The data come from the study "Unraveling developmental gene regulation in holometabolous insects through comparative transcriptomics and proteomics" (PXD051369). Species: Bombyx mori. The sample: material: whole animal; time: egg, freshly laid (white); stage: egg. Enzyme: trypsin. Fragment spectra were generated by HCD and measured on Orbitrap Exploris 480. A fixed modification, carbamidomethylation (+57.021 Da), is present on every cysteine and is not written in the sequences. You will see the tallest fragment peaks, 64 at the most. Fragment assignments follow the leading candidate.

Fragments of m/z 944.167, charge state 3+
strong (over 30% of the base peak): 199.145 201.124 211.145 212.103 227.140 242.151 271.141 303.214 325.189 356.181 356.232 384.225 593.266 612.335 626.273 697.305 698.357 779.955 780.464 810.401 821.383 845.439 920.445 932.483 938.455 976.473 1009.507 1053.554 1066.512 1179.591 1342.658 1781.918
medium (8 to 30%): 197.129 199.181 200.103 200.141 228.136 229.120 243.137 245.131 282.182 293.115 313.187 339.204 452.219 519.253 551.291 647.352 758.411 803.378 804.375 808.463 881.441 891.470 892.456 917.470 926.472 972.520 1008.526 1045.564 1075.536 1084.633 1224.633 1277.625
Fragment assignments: int. AAG (200.103), int. AGL (242.151), b4 (271.141), int. AAGL (313.187), int. LPN (325.189), a5 (356.232), b5 (384.225), b7 (612.335), y5 (626.273), y6 (697.305), y7 (810.401), y8 (881.441), y17++ (891.470), y9 (938.455), y10 (1009.507), y20++ (1053.554), y11 (1066.512), y12 (1179.591), y13 (1342.658), y17 (1781.918)
Best hit: AAAGLLDLPNLPKDVYLGAGALAGAYCR
Estimated confidence: 99%
Mods: only the fixed ones | Calculated mass: 2829.4847 Da | Cleavages seen: 14 of 27 | Order not shown by the fragments: A1-G4, L6-D7, P9-L11, P12-V15, G24-R28